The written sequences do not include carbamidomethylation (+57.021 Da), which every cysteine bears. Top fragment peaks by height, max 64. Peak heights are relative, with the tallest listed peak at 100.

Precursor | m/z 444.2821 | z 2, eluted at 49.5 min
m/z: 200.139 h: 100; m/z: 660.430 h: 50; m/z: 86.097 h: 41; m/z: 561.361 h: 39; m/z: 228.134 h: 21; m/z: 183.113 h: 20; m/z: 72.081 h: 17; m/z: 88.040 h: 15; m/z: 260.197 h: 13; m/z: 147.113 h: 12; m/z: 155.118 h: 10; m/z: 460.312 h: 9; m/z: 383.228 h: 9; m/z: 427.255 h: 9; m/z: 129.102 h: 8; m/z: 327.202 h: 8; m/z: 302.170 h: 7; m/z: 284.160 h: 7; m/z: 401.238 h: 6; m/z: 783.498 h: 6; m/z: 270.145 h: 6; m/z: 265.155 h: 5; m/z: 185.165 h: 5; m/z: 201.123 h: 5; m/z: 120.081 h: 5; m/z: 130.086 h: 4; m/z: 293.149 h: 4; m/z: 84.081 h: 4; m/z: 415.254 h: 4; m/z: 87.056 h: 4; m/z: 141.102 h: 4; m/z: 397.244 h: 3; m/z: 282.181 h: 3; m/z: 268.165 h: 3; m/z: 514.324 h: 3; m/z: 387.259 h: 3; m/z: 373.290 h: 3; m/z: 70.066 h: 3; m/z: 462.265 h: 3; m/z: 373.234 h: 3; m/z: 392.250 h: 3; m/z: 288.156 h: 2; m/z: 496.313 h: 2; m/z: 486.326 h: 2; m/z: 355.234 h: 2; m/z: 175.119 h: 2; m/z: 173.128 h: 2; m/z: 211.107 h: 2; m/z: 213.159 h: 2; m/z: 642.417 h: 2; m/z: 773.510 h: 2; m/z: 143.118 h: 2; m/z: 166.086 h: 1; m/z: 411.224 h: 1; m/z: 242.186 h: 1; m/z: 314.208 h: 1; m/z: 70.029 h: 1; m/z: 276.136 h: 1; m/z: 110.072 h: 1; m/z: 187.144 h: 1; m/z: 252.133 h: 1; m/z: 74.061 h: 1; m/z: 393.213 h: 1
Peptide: NLVTSLIK (99%)
Mods: none; Formula: C40H74N10O12; Calculated monoisotopic mass: 886.5488 Da; Backbone bonds with an ion: 6 of 7; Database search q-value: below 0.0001; Measured neutral mass: 886.550 Da; Residues the ladder does not order: S5-L6
Matched peaks:
m/z: 200.139 h: 100 label: a2; m/z: 660.430 h: 50 label: y6; m/z: 86.097 h: 41 label: imm L/I; m/z: 561.361 h: 39 label: y5; m/z: 228.134 h: 21 label: b2; m/z: 183.113 h: 20 label: int VT-H2O; m/z: 72.081 h: 17 label: imm V; m/z: 88.040 h: 15 label: ?; m/z: 260.197 h: 13 label: y2; m/z: 147.113 h: 12 label: y1; m/z: 155.118 h: 10 label: ?; m/z: 460.312 h: 9 label: y4; m/z: 383.228 h: 9 label: ?; m/z: 427.255 h: 9 label: ?; m/z: 129.102 h: 8 label: y1-H2O; m/z: 327.202 h: 8 label: b3; m/z: 302.170 h: 7 label: int TSL; m/z: 284.160 h: 7 label: int TSL-H2O; m/z: 401.238 h: 6 label: int LVTS; m/z: 783.498 h: 6 label: ?; m/z: 270.145 h: 6 label: int VTS-H2O; m/z: 265.155 h: 5 label: ?; m/z: 185.165 h: 5 label: int LV-CO; m/z: 201.123 h: 5 label: int VT; m/z: 120.081 h: 5 label: ?; m/z: 130.086 h: 4 label: y1-NH3; m/z: 293.149 h: 4 label: ?; m/z: 84.081 h: 4 label: imm K-NH3; m/z: 415.254 h: 4 label: int TSLI; m/z: 87.056 h: 4 label: a1; m/z: 141.102 h: 4 label: ?; m/z: 397.244 h: 3 label: ?; m/z: 282.181 h: 3 label: ?; m/z: 268.165 h: 3 label: ?; m/z: 514.324 h: 3 label: ?; m/z: 387.259 h: 3 label: y7²⁺; m/z: 373.290 h: 3 label: ?; m/z: 70.066 h: 3 label: ?; m/z: 462.265 h: 3 label: ?; m/z: 373.234 h: 3 label: ?; m/z: 392.250 h: 3 label: ?; m/z: 288.156 h: 2 label: int VTS; m/z: 496.313 h: 2 label: ?; m/z: 486.326 h: 2 label: ?; m/z: 355.234 h: 2 label: ?; m/z: 175.119 h: 2 label: ?; m/z: 173.128 h: 2 label: int VT-CO; m/z: 211.107 h: 2 label: b2-NH3; m/z: 213.159 h: 2 label: int LV; m/z: 642.417 h: 2 label: y6-H2O; m/z: 773.510 h: 2 label: y7; m/z: 143.118 h: 2 label: ?; m/z: 166.086 h: 1 label: ?; m/z: 411.224 h: 1 label: b4-NH3; m/z: 242.186 h: 1 label: y2-H2O; m/z: 314.208 h: 1 label: int LVT; m/z: 70.029 h: 1 label: ?; m/z: 276.136 h: 1 label: ?; m/z: 110.072 h: 1 label: ?; m/z: 187.144 h: 1 label: ?; m/z: 252.133 h: 1 label: ?; m/z: 74.061 h: 1 label: imm T; m/z: 393.213 h: 1 label: ?

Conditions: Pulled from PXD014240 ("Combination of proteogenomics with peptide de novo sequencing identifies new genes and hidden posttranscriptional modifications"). The origin of the sample is Sordaria macrospora. Sample conditions: strain: R19027 (wild type); genotype: wild type; genome: PRJNA391581; material: mycelium; time: 7 days; medium: BMM liquid medium; method: trypsin digestion, pH 8. Proteins were cut into peptides with trypsin.